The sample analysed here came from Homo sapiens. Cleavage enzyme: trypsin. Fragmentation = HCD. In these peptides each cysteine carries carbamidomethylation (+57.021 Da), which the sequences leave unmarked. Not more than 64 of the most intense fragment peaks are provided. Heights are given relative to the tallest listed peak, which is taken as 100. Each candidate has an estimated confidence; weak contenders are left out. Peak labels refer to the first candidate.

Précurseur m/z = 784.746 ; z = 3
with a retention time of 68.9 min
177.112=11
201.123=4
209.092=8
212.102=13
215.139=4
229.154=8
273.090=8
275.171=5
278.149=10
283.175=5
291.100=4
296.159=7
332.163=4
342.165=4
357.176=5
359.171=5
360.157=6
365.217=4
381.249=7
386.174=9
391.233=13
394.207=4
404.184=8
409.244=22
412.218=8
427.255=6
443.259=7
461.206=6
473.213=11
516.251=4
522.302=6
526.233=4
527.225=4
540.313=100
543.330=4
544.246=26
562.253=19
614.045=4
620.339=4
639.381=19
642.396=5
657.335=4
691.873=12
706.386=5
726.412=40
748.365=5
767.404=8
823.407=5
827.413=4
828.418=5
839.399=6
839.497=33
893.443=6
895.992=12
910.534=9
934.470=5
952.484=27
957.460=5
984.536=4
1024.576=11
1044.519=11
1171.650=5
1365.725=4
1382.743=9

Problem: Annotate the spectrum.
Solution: 275.171 y3 +GAK | 443.259 y5 +PA | 540.313 y6 +P | 639.381 y7 +V | 726.412 y8 +S | 839.497 y9 +L | 910.534 y10 +A | 1024.576 y11 +N | 1171.650 y12 +F | 1382.743 y14 +PN | 691.873 y14^2 | 895.992 y18^2 | 291.100 b2 +(+42.01)-M(+15.99)T | 404.184 b3 +L | 461.206 b4 +G | 562.253 b5 +T | 201.123 y2-NH3 | 1365.725 y14-NH3 | 273.090 b2-H2O | 386.174 b3-H2O | 544.246 b5-H2O | 839.399 b8-H2O | 952.484 b9-H2O | 212.102 int PN | 215.139 int TL | 278.149 int TPP-H2O | 296.159 int TPP | 359.171 int PNF | 365.217 int VPPA | 394.207 int PPAGA | 409.244 int PPTL | 473.213 int PNFN | 620.339 int PPTLPN | 657.335 int PNFNAL

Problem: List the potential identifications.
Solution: (+42.01)-M(+15.99)TLGTPPTLPNFNALSVPPAGAK (99%)

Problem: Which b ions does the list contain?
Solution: b2, b3, b4 and b5.

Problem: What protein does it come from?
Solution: SCY1-like protein 2 (SCYL2, Q6P3W7), residues 806 to 828.

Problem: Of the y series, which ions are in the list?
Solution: y3, y5, y6, y7, y8, y9, y10, y11, y12, y14 and y18.

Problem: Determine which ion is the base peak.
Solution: At m/z 540.313: y6, corresponding to the last 6 residues (PPAGAK), charge 1+.